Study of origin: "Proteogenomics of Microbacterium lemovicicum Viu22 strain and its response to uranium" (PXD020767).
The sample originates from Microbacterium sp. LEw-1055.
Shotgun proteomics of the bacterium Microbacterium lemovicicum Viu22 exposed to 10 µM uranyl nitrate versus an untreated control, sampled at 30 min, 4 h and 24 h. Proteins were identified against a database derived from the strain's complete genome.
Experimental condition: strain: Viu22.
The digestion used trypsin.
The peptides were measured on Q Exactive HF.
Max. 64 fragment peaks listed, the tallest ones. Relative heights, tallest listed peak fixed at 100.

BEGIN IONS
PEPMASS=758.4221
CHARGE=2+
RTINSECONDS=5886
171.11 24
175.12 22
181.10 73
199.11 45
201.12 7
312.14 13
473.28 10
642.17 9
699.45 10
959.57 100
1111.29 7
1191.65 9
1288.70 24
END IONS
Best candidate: AGVPTMPYLLLGQR (0.90)
Modifications: none; Monoisotopic mass: 1514.8279 Da; Precursor error: +1.1 ppm; Bond coverage: 6 of 13; Order not shown by the fragments: A1-V3, T5-M6, P7-Y8, L11-Q13
Fragment matches: 959.57 y8, 181.10 internal PT-H2O, 199.11 internal PT, 171.11 internal LG, 1288.70 y11, 175.12 y1, 473.28 y4, 699.45 y6, 1191.65 y10